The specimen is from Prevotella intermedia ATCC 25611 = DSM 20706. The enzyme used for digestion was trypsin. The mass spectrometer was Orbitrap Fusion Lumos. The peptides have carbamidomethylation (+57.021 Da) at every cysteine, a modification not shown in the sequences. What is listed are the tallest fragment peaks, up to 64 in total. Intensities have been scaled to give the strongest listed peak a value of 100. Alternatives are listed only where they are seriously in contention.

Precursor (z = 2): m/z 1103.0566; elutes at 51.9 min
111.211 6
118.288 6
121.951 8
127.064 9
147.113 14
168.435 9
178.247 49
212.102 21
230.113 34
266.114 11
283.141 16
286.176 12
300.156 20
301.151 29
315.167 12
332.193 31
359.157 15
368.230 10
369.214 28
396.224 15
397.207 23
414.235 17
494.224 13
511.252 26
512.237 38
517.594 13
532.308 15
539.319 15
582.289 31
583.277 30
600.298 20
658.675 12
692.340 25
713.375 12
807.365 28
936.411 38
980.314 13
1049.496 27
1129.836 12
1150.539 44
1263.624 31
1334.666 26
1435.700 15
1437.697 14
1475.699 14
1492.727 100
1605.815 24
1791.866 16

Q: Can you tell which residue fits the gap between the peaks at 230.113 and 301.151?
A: Peak-to-peak difference 71.038; matches alanine (A), residue mass 71.037.

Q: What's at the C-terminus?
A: K, lysine.

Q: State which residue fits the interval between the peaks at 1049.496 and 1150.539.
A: A difference of 101.043 is observed; it matches threonine (T), residue mass 101.048.

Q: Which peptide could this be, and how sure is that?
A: QTAIN[+0.9840]AIGTALTIEDCTVNAK
Est. probability: 98%

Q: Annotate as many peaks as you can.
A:
- 1492.73: y14
- 1150.54: y10
- 936.41: y8
- 512.24: b5-NH3
- 230.11: b2
- 1263.62: y11
- 582.29: b6-H2O
- 332.19: y3
- 583.28: b6-NH3
- 301.15: b3
- 807.37: y7
- 1049.50: y9
- 511.25: b5-H2O
- 1334.67: y12
- 692.34: y6
- 1605.82: y15
- 397.21: b4-NH3
- 212.10: b2-H2O
- 300.16: int(AIN[+0.9840])
- 600.30: b6
- 414.24: b4
- 283.14: b3-H2O
- 1791.87: y17
- 1435.70: y13
- 532.31: y5
- 396.22: b4-H2O
- 147.11: y1
- 1475.70: y14-NH3
- 713.38: b7
- 286.18: int(TAI)
- 315.17: y3-NH3

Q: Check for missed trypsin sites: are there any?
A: There are none.

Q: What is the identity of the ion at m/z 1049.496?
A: The peak at m/z 1049.496 is y9: the last 9 residues (IEDCTVNAK), charge 1+.